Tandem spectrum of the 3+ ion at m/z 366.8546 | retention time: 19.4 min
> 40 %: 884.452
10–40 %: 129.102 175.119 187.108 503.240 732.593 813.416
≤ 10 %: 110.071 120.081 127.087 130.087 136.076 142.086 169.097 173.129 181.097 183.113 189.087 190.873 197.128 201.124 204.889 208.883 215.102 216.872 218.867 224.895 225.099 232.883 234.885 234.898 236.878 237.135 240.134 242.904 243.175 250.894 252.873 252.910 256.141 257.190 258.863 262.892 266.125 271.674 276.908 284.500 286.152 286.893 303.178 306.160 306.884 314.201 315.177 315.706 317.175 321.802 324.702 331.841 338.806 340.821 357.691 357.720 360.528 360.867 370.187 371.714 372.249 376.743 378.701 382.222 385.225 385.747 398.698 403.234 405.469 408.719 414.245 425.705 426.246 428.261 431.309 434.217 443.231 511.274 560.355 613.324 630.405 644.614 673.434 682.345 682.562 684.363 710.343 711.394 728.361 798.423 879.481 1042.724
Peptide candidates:
* DVAGPRPCQR (very strong)
PTMs: none
Molecular formula: C44H75N17O14S
Matched intensity: 46%
Bonds covered: 6 of 9
Source protein: Smoothelin (SMTN, P53814)
Location: 289-298
Protein's organism: Homo sapiens
Precursor neutral mass: 1097.542 Da
Stretches of unproven order: D1-V2, P5-R6, P7-C8
What each peak is: y1 175.119; a2 187.108; b2 215.102; y2-NH3 286.152; y2 303.178; y6-NH3 2+ 370.187; y6 2+ 378.701; internal AGPR 382.222; y8-NH3 2+ 434.217; y4 503.240; y7 813.416; y8 884.452

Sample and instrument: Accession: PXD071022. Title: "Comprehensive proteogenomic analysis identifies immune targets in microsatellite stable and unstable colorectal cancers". Material from Homo sapiens was analysed. Sample conditions: material: primary tumor tissue (colon); clinical group: colorectal adenocarcinoma; extract: HLA class I peptides (W6/32 immunoprecipitation). No protease step here; the peptides were measured undigested. Instrument of acquisition: Orbitrap Ascend.